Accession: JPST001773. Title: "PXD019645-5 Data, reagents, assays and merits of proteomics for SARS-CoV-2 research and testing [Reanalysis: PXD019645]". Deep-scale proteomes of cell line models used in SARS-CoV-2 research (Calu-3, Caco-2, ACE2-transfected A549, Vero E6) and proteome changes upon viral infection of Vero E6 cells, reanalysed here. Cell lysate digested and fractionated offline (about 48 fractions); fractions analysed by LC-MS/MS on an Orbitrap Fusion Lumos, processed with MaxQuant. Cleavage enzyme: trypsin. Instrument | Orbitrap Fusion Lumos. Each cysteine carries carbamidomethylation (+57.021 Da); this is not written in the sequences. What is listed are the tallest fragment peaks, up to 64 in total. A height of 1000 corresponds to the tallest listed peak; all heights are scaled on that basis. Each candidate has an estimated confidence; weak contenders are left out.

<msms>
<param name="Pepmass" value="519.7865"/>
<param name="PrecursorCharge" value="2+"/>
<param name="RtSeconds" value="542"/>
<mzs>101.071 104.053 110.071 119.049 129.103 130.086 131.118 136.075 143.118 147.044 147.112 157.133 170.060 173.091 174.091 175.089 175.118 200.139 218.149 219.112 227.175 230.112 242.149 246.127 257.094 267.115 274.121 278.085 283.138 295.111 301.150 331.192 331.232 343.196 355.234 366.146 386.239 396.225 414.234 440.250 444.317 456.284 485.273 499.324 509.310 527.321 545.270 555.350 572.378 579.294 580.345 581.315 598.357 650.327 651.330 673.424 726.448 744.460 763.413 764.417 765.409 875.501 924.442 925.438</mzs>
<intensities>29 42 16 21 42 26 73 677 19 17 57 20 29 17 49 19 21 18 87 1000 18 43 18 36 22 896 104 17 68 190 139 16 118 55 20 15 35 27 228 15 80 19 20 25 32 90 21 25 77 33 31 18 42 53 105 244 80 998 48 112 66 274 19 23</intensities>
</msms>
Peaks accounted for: 147.112: y1+; 218.149: y2+; 331.232: y3+; 444.317: y4+; 572.378: y5+; 673.424: y6+; 744.460: y7+; 875.501: y8+; 295.111: b2+; 366.146: b3+; 129.103: y1-H2O+; 130.086: y1-NH3+; 200.139: y2-H2O+; 555.350: y5-NH3+; 726.448: y7-H2O+; 267.115: a2+; 173.091: int. AT; 227.175: int. LL; 230.112: int. TQ; 242.149: int. QL; 283.138: int. ATQ-H2O; 301.150: int. ATQ; 343.196: int. TQL; 355.234: int. QLL; 414.234: int. ATQL; 456.284: int. TQLL; 101.071: immonium Q; 104.053: immonium M; 136.075: immonium Y
Possible sequences: {"YMATQLLAK": "99%"}
PTMs: none
Molecular formula: C47H79N11O13S
Share of listed intensity explained: 67%
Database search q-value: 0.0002
Observed mass: 1037.558 Da